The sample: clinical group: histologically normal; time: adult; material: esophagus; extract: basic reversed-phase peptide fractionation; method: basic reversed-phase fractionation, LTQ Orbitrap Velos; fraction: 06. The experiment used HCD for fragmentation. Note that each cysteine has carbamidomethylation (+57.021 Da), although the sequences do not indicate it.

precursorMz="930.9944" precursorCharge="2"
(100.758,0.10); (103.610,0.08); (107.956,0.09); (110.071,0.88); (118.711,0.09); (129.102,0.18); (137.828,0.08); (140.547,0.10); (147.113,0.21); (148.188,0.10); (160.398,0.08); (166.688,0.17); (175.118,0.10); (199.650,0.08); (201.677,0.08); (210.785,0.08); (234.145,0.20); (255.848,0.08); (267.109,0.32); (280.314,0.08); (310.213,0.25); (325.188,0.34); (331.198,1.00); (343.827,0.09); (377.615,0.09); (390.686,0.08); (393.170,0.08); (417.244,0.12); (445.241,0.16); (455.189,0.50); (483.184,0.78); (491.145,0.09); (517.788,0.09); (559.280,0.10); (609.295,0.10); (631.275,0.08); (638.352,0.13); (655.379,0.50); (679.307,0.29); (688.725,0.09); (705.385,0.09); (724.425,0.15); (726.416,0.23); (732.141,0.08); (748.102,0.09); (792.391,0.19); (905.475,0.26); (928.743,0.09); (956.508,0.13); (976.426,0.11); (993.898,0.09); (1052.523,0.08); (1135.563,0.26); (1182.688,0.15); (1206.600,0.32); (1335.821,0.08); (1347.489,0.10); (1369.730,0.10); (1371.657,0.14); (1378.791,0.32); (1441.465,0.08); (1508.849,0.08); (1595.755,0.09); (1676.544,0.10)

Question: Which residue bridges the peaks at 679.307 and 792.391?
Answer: The gap comes to 113.084. The residue that fits is leucine or isoleucine (L/I), residue mass 113.084.

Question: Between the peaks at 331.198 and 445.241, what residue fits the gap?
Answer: Gap of 114.043 observed, consistent with residue mass 114.043 for asparagine (N).

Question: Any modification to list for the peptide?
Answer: No reportable modification.

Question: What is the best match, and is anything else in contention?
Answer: SEEHPVLLTEAPLNPSK
Confidence in the match: 0.99

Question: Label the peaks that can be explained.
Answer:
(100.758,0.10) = none; (103.610,0.08) = none; (107.956,0.09) = none; (110.071,0.88) = immonium H; (118.711,0.09) = none; (129.102,0.18) = y1-H2O; (137.828,0.08) = none; (140.547,0.10) = none; (147.113,0.21) = y1; (148.188,0.10) = none; (160.398,0.08) = none; (166.688,0.17) = none; (175.118,0.10) = none; (199.650,0.08) = none; (201.677,0.08) = none; (210.785,0.08) = none; (234.145,0.20) = y2; (255.848,0.08) = none; (267.109,0.32) = int(EH); (280.314,0.08) = none; (310.213,0.25) = int(PVL); (325.188,0.34) = int(PLN); (331.198,1.00) = y3; (343.827,0.09) = none; (377.615,0.09) = none; (390.686,0.08) = none; (393.170,0.08) = none; (417.244,0.12) = none; (445.241,0.16) = y4; (455.189,0.50) = a4; (483.184,0.78) = b4; (491.145,0.09) = none; (517.788,0.09) = none; (559.280,0.10) = b10-H2O++; (609.295,0.10) = none; (631.275,0.08) = none; (638.352,0.13) = y6-NH3; (655.379,0.50) = y6; (679.307,0.29) = b6; (688.725,0.09) = none; (705.385,0.09) = none; (724.425,0.15) = none; (726.416,0.23) = y7; (732.141,0.08) = none; (748.102,0.09) = none; (792.391,0.19) = b7; (905.475,0.26) = b8; (928.743,0.09) = none; (956.508,0.13) = y9; (976.426,0.11) = none; (993.898,0.09) = none; (1052.523,0.08) = none; (1135.563,0.26) = b10; (1182.688,0.15) = none; (1206.600,0.32) = b11; (1335.821,0.08) = none; (1347.489,0.10) = none; (1369.730,0.10) = none; (1371.657,0.14) = none; (1378.791,0.32) = y13; (1441.465,0.08) = none; (1508.849,0.08) = none; (1595.755,0.09) = none; (1676.544,0.10) = none